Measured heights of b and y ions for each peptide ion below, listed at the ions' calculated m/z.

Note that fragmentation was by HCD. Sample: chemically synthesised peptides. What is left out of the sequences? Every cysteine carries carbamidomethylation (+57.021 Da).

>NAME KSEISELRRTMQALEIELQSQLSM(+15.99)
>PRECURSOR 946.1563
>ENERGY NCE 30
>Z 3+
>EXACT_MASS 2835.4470
   mass/charge  Rel. Int. [%]          label
       166.053            100             y1
       253.085            100             y2
       366.169             30             y3
       581.260              8             y5
       787.420             16             b7
       822.448             10          b14^2
       886.970             24          b15^2
       943.512             16          b16^2
       943.521             16             b8
      1008.033             55          b17^2
      1064.575             32          b18^2
      1128.604             45          b19^2
      1172.120             23          b20^2
      1236.150             52          b21^2
      1292.692             33          b22^2
      1336.208             13          b23^2
      1354.683             11          y23^2

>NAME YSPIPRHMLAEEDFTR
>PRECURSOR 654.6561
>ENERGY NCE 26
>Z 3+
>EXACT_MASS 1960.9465
   mass/charge  Rel. Int. [%]          label
       175.119              1             y1
       251.103             19             b2
       423.235              7             y3
       461.239              1             b4
       491.750              3           b8^2
       538.262              3             y4
       548.292              3           b9^2
       583.811              2          b10^2
       648.332             11          b11^2
       667.305              4             y5
       712.853              1          b12^2
       751.364             72          y12^2
       807.906              6          y13^2
       851.452              1             b7
       856.433            100          y14^2
       899.949             14          y15^2
       980.468              3             y8
       982.493              2             b8

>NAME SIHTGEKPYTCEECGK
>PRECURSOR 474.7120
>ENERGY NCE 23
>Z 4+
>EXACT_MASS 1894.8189
   mass/charge  Rel. Int. [%]          label
       147.113              9             y1
       182.586              4           y3^2
       201.123             12             b2
       204.134             24             y2
       247.107              5           y4^2
       338.182             18             b3
       364.165             70             y3
       372.189             16          b10^3
       391.644             24           y6^2
       425.533              8          b11^3
       439.230              6             b4
       468.547             10          b12^3
       493.208            100             y4
       507.256             33           b9^2
       557.780             81          b10^2
       565.908             24          y14^3
       603.603              6          y15^3
       622.250             94             y5
       625.294             17             b6
       637.795             70          b11^2
       702.317             41          b12^2
       753.389              5             b7
       766.838              5          b13^2
       779.829              6          y13^2
       782.281             20             y6

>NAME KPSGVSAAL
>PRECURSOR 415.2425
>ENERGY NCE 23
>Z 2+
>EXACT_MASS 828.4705
   mass/charge  Rel. Int. [%]          label
       132.102             68             y1
       203.139             27             y2
       226.155              2             b2
       274.176              1             y3
       278.658              1           b6^2
       313.187              1             b3
       314.177              7           b7^2
       349.695              8           b8^2
       361.208              2             y4
       370.208              1             b4
       469.277              7             b5
       517.298              1             y6
       556.309              6             b6
       604.330              1             y7
       627.346             61             b7
       698.383            100             b8
       701.383              1             y8

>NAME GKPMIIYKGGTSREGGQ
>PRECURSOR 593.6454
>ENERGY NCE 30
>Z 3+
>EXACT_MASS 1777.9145
   mass/charge  Rel. Int. [%]          label
       147.076             10             y1
       186.124             38             b2
       204.098              4             y2
       261.119              1             y3
       283.176              1             b3
       390.162              1             y4
       402.228              1           b7^2
       414.217              1             b4
       424.696              1           y9^2
       488.744              6          y10^2
       494.786              1           b9^2
       527.301              1             b5
       546.263              1             y5
       570.276              8          y11^2
       626.818             12          y12^2
       633.295              2             y6
       640.385              1             b6
       683.360             28          y13^2
       734.343              2             y7
       748.880             17          y14^2
       788.419              4          b15^2
       791.364              6             y8
       797.406            100          y15^2
       803.448              3             b7
       816.930              1          b16^2
       848.386             28             y9
       976.481              8            y10
      1139.544              9            y11
      1252.628              4            y12
      1365.712              1            y13